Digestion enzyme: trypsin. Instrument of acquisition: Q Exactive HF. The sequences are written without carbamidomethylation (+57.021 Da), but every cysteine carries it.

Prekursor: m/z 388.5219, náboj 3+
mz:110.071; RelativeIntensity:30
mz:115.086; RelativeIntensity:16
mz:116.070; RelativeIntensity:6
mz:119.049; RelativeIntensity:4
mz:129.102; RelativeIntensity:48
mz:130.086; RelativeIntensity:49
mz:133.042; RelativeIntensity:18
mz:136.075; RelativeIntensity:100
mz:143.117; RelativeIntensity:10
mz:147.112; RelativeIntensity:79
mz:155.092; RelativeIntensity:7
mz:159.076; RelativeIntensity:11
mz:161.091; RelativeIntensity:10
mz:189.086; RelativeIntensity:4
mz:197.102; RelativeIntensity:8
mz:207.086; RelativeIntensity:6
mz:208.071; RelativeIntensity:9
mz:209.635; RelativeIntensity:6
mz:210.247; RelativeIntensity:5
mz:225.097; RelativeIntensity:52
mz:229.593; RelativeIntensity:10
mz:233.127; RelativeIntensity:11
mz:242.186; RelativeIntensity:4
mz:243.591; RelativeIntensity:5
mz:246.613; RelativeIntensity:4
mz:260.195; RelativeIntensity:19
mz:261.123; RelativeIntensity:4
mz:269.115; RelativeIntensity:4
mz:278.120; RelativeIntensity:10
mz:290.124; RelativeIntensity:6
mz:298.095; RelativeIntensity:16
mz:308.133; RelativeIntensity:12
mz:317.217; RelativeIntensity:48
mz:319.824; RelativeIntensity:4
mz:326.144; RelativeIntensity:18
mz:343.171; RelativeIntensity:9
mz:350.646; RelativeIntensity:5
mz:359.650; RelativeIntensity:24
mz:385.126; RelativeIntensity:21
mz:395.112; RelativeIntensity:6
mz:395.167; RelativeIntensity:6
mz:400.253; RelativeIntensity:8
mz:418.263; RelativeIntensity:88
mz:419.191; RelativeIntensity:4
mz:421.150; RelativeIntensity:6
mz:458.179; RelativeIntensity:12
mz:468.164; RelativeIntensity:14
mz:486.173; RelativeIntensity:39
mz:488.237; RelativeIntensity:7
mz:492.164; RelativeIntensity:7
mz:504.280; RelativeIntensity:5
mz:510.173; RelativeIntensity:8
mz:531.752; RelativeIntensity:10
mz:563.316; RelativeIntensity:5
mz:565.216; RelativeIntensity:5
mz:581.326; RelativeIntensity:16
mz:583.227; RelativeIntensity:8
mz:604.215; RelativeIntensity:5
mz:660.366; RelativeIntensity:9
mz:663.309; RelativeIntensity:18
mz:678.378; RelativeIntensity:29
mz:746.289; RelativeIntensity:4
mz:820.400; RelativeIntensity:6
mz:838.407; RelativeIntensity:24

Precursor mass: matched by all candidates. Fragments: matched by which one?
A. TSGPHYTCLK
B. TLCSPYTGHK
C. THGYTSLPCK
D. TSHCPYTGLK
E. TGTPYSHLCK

Option: D; peptide: TSHCPYTGLK. Ion types: b and y; matched: 5 for A, 2 for B, 2 for C, 16 for D and 3 for E.

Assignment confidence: confident, 99%
Identified fragments:
110.07 → Imm-H
129.10 → y1-H2O
130.09 → y1-NH3
133.04 → Imm-C(cam)
136.08 → Imm-Y
147.11 → y1
159.08 → int TG
161.09 → a2
189.09 → b2
197.10 → int SH-CO
207.09 → int SH-H2O
209.64 → y4^2+
225.10 → int SH
233.13 → int PY-CO
242.19 → y2-H2O
243.59 → b4^2+
260.20 → y2
261.12 → int PY
298.10 → int HC
308.13 → b3-H2O
317.22 → y3
326.14 → b3
385.13 → int SHC
400.25 → y4-H2O
418.26 → y4
419.19 → int PYTG
421.15 → int CPY
458.18 → a4
468.16 → b4-H2O
486.17 → b4
488.24 → y8^2+
531.75 → y9^2+
563.32 → y5-H2O
565.22 → b5-H2O
581.33 → y5
583.23 → b5
660.37 → y6-H2O
678.38 → y6
746.29 → b6
820.40 → y7-H2O
838.41 → y7